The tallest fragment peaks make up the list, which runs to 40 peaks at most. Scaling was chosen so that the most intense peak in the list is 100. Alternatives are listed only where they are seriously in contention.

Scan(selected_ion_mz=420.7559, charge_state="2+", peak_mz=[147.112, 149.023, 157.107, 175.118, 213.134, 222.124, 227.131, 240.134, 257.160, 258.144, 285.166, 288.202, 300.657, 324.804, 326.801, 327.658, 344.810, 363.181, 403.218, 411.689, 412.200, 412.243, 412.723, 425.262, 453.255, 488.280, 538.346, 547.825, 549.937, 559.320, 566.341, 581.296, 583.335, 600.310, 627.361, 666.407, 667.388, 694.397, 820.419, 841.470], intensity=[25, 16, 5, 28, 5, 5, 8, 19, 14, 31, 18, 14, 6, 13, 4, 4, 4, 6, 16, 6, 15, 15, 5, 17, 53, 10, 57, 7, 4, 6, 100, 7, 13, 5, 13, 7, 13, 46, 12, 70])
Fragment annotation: 147.11 y1+; 285.17 b2+; 453.26 b4+; 227.13 b4++; 566.34 b5+; 694.40 b6+; 257.16 y2-H2O+; 258.14 y2-NH3+; 425.26 a4+; 538.35 a5+; 666.41 a6+; 412.24 prec-NH3++
Likeliest peptide: RQPAIQK
Confidence: 85%
Competing matches: none
Elemental formula: C36H65N13O10; Monoisotopic mass: 839.4977 Da; Intensity explained: 54%; Bond coverage: 4 of 6; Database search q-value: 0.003; Measured neutral mass: 839.497 Da

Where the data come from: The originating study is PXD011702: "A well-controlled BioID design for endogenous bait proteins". The specimen is from Homo sapiens. Conditions of this sample: strain: HCT116; material: cells; treatment: doxorubicin and biotin; dose: doxorubicin 1 µM; biotin 50 µM; time: 24 h; medium: McCoy's 5A with dialyzed FBS; extract: streptavidin enrichment of biotinylated proteins. The enzyme used for digestion was trypsin. Mass spectrometer: Q Exactive. Where isotope peaks gave a fragment's charge, it was converted to its singly charged m/z.